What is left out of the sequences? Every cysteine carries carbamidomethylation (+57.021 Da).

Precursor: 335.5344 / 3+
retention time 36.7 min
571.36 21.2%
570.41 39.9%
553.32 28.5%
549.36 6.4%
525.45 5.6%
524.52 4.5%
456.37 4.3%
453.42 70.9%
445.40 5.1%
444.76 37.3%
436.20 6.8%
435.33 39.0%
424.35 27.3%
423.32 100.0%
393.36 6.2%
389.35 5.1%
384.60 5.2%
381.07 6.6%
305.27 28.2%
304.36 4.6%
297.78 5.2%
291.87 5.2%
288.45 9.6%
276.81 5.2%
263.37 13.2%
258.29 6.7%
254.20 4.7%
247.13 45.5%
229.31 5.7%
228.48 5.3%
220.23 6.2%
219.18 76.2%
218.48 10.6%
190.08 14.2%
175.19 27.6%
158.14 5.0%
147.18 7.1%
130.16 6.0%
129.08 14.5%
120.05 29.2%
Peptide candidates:
#1 VKVENLFR, 0.99
Chemical formula: C46H77N13O12
Monoisotopic mass: 1003.5815 Da
Mass error: -0.1 ppm
Backbone bonds with an ion: 5 of 7
Neutral mass: 1003.581 Da
Order not shown by the fragments: V3-E4, L6-F7
Assigned peaks:
175.19  y1
435.33  y3
218.48  y3++
549.36  y4
389.35  y6++
453.42  y7++
456.37  b4
570.41  b5
158.14  y1-NH3
305.27  y2-NH3
553.32  b5-NH3
120.05  immonium F
436.20  y3 iso1

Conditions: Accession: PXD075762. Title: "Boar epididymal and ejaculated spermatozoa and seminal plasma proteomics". The biological source of the sample is Sus scrofa domesticus. The sample: strain: Pietrain; material: epididymal spermatozoa; health: mature fertile; fraction: gel band 15; extract: SDS extraction, SDS-PAGE in-gel tryptic digest. The enzyme used for digestion was trypsin. Spectra were recorded on LTQ Orbitrap Velos using CID fragmentation. Low-resolution MS/MS; allow 0.5 m/z on fragment masses.